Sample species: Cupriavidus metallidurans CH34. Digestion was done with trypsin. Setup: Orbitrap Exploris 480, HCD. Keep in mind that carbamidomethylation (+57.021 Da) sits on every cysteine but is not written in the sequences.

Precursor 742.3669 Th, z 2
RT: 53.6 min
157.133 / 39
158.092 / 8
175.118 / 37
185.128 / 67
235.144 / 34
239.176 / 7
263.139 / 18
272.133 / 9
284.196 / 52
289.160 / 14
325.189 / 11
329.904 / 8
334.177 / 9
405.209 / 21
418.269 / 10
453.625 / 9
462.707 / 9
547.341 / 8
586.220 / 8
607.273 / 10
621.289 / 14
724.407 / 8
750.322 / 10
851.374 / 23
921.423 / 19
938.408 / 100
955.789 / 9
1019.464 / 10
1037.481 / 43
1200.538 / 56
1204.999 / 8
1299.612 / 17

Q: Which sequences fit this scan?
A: ALVYVSTETDTER, 0.99

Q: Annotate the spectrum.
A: y8 938.41, b2 185.13, y10 1200.54, b3 284.20, y9 1037.48, a2 157.13, y1 175.12, internal-VY-CO 235.14, y7 851.37, y3 405.21, internal-VY 263.14, y11 1299.61, y5 621.29, y6 750.32, y9-H2O 1019.46, y1-NH3 158.09

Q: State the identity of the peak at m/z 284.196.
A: m/z: 284.196 | Ion: b3 | Description: the first 3 residues (ALV), charge 1+